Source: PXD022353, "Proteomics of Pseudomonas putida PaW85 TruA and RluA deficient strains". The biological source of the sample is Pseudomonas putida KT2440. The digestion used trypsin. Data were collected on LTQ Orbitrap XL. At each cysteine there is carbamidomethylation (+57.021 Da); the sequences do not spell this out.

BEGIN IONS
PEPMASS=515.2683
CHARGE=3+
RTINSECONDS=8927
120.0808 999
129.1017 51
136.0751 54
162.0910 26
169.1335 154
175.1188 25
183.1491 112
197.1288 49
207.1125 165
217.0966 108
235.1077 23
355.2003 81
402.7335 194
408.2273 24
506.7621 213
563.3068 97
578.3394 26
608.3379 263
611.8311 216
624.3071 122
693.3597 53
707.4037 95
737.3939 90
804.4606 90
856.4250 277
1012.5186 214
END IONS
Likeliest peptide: FSSPLGVYDFQKR
How sure: firm, 99%
Molecular formula: C72H106N18O20; Calculated mass: 1542.7831 Da; Precursor error: -0.0 ppm; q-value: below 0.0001; From protein: Histidinol dehydrogenase (hisD, P59400); Organism: Pseudomonas putida; Observed mass: 1542.783 Da
Peak identities: [(175.12, "y1"), (578.34, "y4"), (693.36, "y5"), (856.43, "y6"), (1012.52, "y8"), (506.76, "y8++"), (563.31, "y9++"), (611.83, "y10++"), (235.11, "b2"), (217.10, "b2-H2O"), (207.11, "a2"), (120.08, "F immonium"), (136.08, "Y immonium")]
Probable co-eluting peptide: GGTTHLGLPVFNTVK (3+), giving y5 608.34, b7 624.31, y6 707.40, b8 737.39, y7 804.46